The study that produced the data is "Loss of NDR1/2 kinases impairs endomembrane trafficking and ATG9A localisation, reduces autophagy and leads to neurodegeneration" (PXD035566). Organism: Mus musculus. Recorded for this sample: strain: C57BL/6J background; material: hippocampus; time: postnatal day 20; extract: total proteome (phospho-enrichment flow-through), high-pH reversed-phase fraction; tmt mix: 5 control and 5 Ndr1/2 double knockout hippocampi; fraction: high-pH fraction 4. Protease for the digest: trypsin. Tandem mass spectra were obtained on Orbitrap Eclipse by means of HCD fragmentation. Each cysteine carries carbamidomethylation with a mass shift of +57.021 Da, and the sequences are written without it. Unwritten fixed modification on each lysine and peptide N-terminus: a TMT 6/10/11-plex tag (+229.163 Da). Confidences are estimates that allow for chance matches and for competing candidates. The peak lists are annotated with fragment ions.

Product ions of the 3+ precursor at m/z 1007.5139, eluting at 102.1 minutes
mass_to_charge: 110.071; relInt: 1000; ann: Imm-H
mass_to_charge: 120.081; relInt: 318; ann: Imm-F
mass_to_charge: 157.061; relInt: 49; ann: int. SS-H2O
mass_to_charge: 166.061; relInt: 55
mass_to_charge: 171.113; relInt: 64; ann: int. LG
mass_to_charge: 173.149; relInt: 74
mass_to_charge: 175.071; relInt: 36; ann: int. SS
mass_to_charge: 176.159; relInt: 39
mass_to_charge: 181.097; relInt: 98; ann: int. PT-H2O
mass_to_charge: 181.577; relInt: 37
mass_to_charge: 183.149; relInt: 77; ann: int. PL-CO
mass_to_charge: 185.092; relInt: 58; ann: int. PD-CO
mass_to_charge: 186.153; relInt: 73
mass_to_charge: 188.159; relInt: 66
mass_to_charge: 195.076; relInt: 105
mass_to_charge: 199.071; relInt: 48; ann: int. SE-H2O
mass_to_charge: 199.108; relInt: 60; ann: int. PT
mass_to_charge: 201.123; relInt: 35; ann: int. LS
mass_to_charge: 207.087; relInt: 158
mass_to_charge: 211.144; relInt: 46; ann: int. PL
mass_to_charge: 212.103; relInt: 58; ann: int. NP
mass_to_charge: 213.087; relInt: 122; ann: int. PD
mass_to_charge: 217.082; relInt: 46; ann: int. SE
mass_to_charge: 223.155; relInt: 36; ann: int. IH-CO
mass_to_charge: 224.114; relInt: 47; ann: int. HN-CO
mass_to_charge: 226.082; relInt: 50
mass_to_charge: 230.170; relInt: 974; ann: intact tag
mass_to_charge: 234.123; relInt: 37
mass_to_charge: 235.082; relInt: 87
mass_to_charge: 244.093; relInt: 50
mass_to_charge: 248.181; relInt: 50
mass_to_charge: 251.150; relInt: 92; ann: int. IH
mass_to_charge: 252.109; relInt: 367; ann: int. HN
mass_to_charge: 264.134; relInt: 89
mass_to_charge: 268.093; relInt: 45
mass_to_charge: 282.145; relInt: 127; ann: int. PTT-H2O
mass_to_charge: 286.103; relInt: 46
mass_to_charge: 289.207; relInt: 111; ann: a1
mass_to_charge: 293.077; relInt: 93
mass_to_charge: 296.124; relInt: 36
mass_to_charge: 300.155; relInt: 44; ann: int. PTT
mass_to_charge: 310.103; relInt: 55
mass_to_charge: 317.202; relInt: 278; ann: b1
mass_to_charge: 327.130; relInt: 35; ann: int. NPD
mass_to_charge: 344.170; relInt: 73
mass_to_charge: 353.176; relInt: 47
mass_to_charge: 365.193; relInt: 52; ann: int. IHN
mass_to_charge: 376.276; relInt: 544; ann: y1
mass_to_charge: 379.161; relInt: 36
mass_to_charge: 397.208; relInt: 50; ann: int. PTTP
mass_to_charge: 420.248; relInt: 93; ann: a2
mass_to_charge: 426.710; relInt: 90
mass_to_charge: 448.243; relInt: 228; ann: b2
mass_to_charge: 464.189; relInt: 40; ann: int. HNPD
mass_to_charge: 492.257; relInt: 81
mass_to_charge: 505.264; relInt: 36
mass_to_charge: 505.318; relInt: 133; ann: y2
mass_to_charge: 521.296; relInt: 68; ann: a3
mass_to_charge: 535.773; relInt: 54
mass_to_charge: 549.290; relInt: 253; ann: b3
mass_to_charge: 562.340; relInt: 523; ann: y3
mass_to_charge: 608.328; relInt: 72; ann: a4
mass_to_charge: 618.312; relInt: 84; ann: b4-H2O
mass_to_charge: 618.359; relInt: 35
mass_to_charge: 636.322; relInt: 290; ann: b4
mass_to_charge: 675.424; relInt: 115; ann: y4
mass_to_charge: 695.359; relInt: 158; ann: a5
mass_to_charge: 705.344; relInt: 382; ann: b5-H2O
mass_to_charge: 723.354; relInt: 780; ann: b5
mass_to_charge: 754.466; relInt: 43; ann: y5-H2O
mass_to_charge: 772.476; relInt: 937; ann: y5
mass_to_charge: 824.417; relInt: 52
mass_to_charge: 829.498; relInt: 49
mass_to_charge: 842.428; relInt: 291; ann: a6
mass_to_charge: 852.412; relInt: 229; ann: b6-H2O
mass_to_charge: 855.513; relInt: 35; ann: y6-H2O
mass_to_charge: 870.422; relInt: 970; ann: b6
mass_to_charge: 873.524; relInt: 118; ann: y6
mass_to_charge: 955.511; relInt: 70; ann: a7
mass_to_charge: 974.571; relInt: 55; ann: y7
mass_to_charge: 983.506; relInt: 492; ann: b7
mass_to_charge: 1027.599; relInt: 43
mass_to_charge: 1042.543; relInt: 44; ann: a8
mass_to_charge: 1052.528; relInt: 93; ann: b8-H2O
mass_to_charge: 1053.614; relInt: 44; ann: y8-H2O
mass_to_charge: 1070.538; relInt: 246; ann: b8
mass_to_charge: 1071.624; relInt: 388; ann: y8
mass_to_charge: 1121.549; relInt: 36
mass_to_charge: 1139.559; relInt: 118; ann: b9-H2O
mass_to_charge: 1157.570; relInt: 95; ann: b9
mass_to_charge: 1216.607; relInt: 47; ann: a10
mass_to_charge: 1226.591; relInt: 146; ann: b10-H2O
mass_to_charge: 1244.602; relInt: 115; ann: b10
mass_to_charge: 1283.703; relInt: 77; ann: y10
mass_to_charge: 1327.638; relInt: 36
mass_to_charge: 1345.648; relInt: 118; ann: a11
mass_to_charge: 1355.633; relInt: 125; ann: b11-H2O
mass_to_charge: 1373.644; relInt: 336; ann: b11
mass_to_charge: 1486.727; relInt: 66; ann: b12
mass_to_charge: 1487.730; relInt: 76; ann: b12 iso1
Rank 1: SMTSSFLSSSEIHNPDPTTPLGEK
Estimated confidence: very strong, 99%
Chemical formula: C125[13C]8H212N30[15N]2O45S | Theoretical neutral mass: 3019.5214 Da | Error: -0.5 ppm | Organism: Mus musculus | Residues whose order the peaks leave open: H13-N14, P15-D16